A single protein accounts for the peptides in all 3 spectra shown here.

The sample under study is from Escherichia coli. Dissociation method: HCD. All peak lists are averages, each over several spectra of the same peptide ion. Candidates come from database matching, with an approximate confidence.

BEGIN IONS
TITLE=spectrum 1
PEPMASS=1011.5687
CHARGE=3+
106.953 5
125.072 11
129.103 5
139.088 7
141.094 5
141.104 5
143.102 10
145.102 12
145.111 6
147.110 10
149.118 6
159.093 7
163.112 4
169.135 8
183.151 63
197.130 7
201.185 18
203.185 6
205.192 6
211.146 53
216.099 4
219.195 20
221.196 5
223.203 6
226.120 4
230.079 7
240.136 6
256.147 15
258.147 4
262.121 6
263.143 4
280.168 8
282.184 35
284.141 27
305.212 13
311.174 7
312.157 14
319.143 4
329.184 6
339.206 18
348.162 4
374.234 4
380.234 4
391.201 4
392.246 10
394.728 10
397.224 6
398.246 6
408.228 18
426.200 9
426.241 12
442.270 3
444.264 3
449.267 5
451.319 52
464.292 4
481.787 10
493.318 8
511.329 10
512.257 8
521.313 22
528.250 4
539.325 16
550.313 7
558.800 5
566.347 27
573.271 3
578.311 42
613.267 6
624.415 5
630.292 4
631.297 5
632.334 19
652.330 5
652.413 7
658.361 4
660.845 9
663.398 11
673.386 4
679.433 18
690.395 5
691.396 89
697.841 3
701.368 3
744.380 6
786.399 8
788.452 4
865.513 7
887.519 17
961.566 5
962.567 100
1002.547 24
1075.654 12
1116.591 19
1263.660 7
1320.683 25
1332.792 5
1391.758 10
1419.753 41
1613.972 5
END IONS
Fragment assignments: 451.319: y1 +K[iTRAQ8plex]; 566.347: y2 +D; 679.433: y3 +I; 865.513: y4 +W; 962.567: y5 +P; 481.787: y5²⁺; 1075.654: y6 +I; 1332.792: y9 +GSL; 1613.972: y12 +PLA; 392.246: b1 +[iTRAQ8plex]-S; 449.267: b2 +G; 578.311: b3 +E; 691.396: b4 +L; 788.452: b5 +P; 887.519: b6 +V; 1002.547: b7 +D; 1116.591: b8 +N; 1263.660: b9 +F; 1320.683: b10 +G; 1419.753: b11 +V; 673.386: b4-H2O; 550.313: a3; 663.398: a4; 1391.758: a11; 169.135: PV-CO internal; 183.151: LP-CO internal; 197.130: PV internal; 211.146: LP internal; 216.099: AGS internal; 230.079: DN internal; 240.136: GSL-H2O internal; 256.147: PW-CO internal; 258.147: GSL internal; 262.121: NF internal; 282.184: PLA internal; 284.141: PW internal; 312.157: PVD internal; 319.143: NFG internal; 329.184: LAGS internal; 339.206: PLAG internal; 397.224: IPW internal; 426.200: PVDN internal; 426.241: PLAGS internal; 512.257: PWID internal; 539.325: PLAGSL internal; 573.271: PVDNF internal; 630.292: PVDNFG internal; 159.093: immonium W; 305.212: cleaved tag
Best hit: [iTRAQ8plex]-SGELPVDNFGVPLAGSLIPWIDK[iTRAQ8plex]
Confidence: 99%

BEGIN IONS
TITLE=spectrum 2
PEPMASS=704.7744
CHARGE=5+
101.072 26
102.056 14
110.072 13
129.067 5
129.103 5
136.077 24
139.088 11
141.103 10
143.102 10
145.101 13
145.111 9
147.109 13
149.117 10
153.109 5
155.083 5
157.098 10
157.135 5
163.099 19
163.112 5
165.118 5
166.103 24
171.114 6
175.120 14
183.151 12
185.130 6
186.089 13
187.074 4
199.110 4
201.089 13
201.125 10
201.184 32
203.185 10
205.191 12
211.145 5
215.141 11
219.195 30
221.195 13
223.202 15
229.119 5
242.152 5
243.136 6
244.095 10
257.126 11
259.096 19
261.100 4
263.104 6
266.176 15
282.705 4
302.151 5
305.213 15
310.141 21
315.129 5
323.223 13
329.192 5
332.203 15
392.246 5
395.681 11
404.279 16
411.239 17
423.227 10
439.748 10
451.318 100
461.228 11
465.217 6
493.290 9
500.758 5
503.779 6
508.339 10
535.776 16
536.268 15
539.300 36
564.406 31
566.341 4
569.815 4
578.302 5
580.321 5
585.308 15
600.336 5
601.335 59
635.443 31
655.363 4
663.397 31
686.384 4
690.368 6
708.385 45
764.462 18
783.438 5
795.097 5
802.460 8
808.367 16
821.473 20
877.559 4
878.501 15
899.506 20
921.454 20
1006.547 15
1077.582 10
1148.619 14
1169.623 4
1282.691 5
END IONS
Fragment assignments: 451.318: y1 +K[iTRAQ8plex]; 564.406: y2 +L; 282.705: y2²⁺; 635.443: y3 +A; 764.462: y4 +E; 877.559: y5 +L; 392.246: b1 +[iTRAQ8plex]-S; 493.290: b2 +T; 580.321: b3 +S; 708.385: b4 +Q; 821.473: b5 +L; 878.501: b6 +G; 1006.547: b7 +Q; 1077.582: b8 +A; 1148.619: b9 +A; 690.368: b4-H2O; 257.126: GQA internal; 315.129: QDA internal; 101.072: immonium Q; 102.056: immonium E; 305.213: cleaved tag
Best hit: [iTRAQ8plex]-STSQLGQAAPSFGGTTGTLQDAFDLEALK[iTRAQ8plex]
Confidence: 99%

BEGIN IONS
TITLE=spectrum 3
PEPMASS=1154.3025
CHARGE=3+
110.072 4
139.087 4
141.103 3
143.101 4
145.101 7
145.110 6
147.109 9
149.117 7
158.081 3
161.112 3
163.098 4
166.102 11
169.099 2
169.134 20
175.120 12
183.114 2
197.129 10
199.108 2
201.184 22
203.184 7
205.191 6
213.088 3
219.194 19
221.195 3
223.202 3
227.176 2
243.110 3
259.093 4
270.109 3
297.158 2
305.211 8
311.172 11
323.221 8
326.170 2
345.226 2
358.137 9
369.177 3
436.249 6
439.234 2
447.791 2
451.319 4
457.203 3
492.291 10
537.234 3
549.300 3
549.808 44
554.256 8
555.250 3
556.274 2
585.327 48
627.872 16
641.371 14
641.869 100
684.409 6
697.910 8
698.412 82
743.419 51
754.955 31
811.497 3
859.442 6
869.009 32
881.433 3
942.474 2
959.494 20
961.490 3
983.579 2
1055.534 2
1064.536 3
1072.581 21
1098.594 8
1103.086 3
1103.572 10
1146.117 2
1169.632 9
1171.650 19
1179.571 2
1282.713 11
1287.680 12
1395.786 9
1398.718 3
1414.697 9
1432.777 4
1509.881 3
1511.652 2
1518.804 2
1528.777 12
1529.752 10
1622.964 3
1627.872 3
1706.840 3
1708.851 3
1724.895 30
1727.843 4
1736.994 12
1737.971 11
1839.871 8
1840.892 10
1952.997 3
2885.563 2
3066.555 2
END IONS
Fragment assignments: 175.120: y1 +R; 345.226: y3 +GI; 743.419: y7; 959.494: y9 +TD; 1072.581: y10 +I; 1171.650: y11 +V; 1414.697: y13 +QD; 1528.777: y14 +N; 1627.872: y15 +V; 1724.895: y16 +P; 1952.997: y18 +LD; 436.249: b1 +[iTRAQ8plex]-M; 983.579: b3 +K[iTRAQ8plex]D; 492.291: b3²⁺; 1098.594: b4 +D; 549.808: b4²⁺; 1169.632: b5 +A; 585.327: b5²⁺; 1282.713: b6 +I; 641.869: b6²⁺; 1395.786: b7 +I; 698.412: b7²⁺; 754.955: b8²⁺ +I; 811.497: b9²⁺ +L; 1736.994: b10 +D; 869.009: b10²⁺; 556.274: y5-NH3; 942.474: y9-NH3; 1055.534: y10-NH3; 169.134: PV-CO internal; 197.129: PV internal; 213.088: DP internal; 227.176: II internal; 243.110: NQ internal; 311.172: PVN internal; 326.170: LDP internal; 358.137: NQD internal; 439.234: PVNQ internal; 457.203: VNQD internal; 554.256: PVNQD internal; 305.211: cleaved tag; 555.250: PVNQD internal iso1; 1737.971: b10 iso1
Best hit: [iTRAQ8plex]-MK[iTRAQ8plex]DDAIIILDPVNQDVITDGLNNGIR
Confidence: 99%

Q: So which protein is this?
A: Aspartate-semialdehyde dehydrogenase (asd, P0A9Q9).

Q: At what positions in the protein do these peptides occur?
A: STSQLGQAAPSFGGTTGTLQDAFDLEALK (36-64), MKDDAIIILDPVNQDVITDGLNNGIR (103-128), SGELPVDNFGVPLAGSLIPWIDK (210-232).

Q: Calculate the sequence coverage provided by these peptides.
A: 78 of its 367 residues (21%).